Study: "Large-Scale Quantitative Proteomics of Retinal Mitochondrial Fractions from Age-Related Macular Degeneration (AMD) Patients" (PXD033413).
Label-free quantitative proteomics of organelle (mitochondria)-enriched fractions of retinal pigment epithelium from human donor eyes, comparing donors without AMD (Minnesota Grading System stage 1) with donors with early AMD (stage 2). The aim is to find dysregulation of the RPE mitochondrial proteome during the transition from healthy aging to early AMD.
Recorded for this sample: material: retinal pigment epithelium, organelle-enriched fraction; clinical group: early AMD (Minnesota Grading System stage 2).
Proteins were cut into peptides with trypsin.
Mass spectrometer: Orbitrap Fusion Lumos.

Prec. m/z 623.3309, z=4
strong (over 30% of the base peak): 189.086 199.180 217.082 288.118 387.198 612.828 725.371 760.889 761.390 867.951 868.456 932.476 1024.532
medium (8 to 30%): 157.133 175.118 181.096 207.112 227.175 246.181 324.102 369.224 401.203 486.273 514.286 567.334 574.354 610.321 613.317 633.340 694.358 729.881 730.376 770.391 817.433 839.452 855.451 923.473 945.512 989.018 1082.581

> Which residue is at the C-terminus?
Lysine, symbol K.

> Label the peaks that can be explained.
246.181 is y2 +VK; 574.354 is y5 +QSL; 945.512 is y8 +ELE; 1082.581 is y9 +H; 610.321 is y10^2 +H; 725.371 is y12^2 +TE; 760.889 is y13^2 +A; 817.433 is y14^2 +L; 867.951 is y15^2 +T; 932.476 is y16^2 +E; 989.018 is y17^2 +L; 1024.532 is y18^2 +A; 227.175 is b2 +IL; 514.286 is b5 +SEA; 923.473 is y16-18^2; 839.452 is b8-18; 199.180 is a2; 189.086 is internal SE-28; 217.082 is internal SE; 288.118 is internal SEA; 401.203 is internal LSEA; 761.390 is y13^2 isotope; 868.456 is y15^2 isotope

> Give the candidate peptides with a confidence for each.
ILSEALETLATEHHELEQSLVK (high)

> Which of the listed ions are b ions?
b2 and b5.

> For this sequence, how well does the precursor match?
A theoretical m/z of 623.3326 puts the error at -2.7 ppm.

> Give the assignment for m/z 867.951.
The signal at m/z 867.951 is annotated y15^2: the last 15 residues (TLATEHHELEQSLVK), charge 2+.

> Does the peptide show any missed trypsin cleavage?
None were missed.